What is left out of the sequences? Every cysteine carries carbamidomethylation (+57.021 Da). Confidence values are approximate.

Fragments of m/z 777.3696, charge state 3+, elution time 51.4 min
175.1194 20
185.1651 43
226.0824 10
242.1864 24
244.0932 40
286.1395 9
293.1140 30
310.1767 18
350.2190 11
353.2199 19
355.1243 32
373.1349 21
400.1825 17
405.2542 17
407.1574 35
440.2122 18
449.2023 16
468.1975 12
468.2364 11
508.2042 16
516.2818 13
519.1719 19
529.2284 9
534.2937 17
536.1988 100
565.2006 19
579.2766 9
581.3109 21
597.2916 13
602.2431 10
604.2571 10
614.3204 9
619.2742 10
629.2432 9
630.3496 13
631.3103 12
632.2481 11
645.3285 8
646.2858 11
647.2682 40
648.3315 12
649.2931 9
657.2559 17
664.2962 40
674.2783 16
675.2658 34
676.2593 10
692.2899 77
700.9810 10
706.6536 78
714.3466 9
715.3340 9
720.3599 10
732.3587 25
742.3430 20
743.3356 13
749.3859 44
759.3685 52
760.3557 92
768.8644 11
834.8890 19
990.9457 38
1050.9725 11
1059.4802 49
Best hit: VIHDSQNN[-17.0265]YDREQQQGLFR
Confidence: less likely
Alternatives: none in contention
Measured neutral mass: 2329.087 Da
Assignments: {"175.1194": "y1", "185.1651": "a2", "350.2190": "b3", "581.3109": "y9²⁺", "706.6536": "y17³⁺", "720.3599": "y11²⁺", "760.3557": "y12-NH3²⁺", "768.8644": "y12²⁺", "990.9457": "y16²⁺", "1059.4802": "y17²⁺"}

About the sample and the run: Source organism: Bombyx mori. Digestion enzyme: trypsin. Data were collected with HCD fragmentation on Orbitrap Exploris 480.